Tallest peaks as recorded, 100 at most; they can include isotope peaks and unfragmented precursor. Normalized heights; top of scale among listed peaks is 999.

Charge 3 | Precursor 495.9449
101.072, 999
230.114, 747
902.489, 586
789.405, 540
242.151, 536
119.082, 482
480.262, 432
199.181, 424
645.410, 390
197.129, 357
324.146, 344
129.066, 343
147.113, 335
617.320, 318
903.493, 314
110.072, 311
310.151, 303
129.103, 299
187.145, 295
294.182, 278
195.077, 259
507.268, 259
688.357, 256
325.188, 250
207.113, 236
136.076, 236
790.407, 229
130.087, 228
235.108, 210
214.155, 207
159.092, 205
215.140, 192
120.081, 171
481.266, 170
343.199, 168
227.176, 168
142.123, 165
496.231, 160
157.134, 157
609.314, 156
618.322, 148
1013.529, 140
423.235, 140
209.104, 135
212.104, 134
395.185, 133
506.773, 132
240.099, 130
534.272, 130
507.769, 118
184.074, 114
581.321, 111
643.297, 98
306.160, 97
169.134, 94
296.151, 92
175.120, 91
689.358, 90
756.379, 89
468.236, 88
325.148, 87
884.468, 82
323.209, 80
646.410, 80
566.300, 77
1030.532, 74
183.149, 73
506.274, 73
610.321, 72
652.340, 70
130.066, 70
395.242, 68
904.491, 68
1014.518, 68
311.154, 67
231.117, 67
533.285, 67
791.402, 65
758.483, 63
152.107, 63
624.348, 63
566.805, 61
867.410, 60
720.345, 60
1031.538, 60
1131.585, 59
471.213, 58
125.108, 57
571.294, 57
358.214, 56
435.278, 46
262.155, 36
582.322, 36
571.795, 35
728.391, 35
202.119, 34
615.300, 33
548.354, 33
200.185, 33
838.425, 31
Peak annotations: 101.072 is a2; 230.114 is int. TQ; 902.489 is y7; 789.405 is y6; 242.151 is b3; 480.262 is y3; 199.181 is int. IL-CO; 197.129 is int. LT-H2O; 324.146 is int. HW; 129.066 is b2; 147.113 is y1; 617.320 is y4; 903.493 is y7 iso1; 110.072 is H immonium; 310.151 is int. TAH; 129.103 is y1-H2O; 187.145 is int. LT-CO; 294.182 is y2; 507.268 is y8-NH3++; 688.357 is y5; 325.188 is int. LTQ-H2O; 790.407 is y6 iso1; 130.087 is y1-NH3; 214.155 is a3; 159.092 is W immonium; 215.140 is int. LT; 120.081 is F immonium; 481.266 is y3 iso1; 343.199 is int. LTQ; 227.176 is int. IL; 496.231 is int. TAHW; 618.322 is y4 iso1; 1013.529 is y8-NH3; 423.235 is int. LTAH; 209.104 is int. AH; 212.104 is int. TQ-H2O; 395.185 is int. AHW; 506.773 is y8-H2O++; 507.769 is y8-NH3++ iso1; 296.151 is int. HW-CO; 689.358 is y5 iso1; 325.148 is int. HW iso1; 884.468 is y7-H2O; 566.300 is y9++; 904.491 is y7 iso2; 311.154 is int. TAH iso1; 231.117 is int. TQ iso1; 566.805 is y9++ iso1; 1131.585 is y9; 471.213 is int. HWF; 202.119 is int. TQ-CO; 200.185 is int. IL-CO iso1
Interpretation: GAILTQLTAHWFK
Assignment confidence: 0.99
Elemental formula: C71H108N18O17; Calculated monoisotopic mass: 1484.8140 Da; Mass error: -0.7 ppm; Explained intensity: 71%; Cleavages seen: 10 of 12; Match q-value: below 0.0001; Protein match: Phosphoribosylaminoimidazole-succinocarboxamide synthase (ad-3A, Q1K910); Neutral mass: 1484.813 Da; Residues the ladder does not order: G1-A2, T5-Q6

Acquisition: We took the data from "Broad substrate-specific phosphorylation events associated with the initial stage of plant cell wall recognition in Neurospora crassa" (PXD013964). Organism: Neurospora crassa. Sample conditions: strain: FGSC 2489; genotype: wild type; medium: Vogel's salts, pre-grown on 2% sucrose; treatment: D-xylose; dose: 2 mM; time: 2 minute. The proteins were cleaved with trypsin. For these measurements the instrument was Q Exactive.